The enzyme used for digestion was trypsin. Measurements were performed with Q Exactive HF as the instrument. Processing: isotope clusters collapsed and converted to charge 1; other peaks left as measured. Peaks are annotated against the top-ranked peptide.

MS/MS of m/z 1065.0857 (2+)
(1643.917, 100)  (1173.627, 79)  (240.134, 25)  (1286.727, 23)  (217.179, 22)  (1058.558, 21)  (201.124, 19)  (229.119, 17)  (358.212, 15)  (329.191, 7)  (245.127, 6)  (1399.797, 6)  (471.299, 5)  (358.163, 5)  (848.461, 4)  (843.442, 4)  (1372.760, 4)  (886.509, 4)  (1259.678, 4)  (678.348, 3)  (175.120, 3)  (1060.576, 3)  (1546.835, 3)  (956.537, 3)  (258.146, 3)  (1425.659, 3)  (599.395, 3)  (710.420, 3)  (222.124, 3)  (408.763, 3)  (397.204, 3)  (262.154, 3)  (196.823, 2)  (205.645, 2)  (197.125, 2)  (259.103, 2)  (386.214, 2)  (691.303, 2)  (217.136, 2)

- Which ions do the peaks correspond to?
  175.120 = y1 +R, 329.191 = y3 +PG, 678.348 = y6 +YSV, 848.461 = y8 +AV, 1173.627 = y11 +PVE, 1286.727 = y12 +L, 1399.797 = y13 +L, 1546.835 = y14 +F, 1643.917 = y15 +P, 886.509 = y16(2+) +K, 229.119 = b2 +DL, 358.163 = b3 +E, 956.537 = b8, 1058.558 = y10-H2O, 201.124 = a2, 217.136 = int PF-CO, 240.134 = int EK-H2O, 245.127 = int PF, 258.146 = int EK, 358.212 = int PFL, 471.299 = int PFLL

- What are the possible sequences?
  DLEKPFLLPVEAVYSVPGR
Probability correct: 0.99

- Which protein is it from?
  Elongation factor Tu, mitochondrial (TUFM, P49411), residues 256 to 274.

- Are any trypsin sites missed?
  None.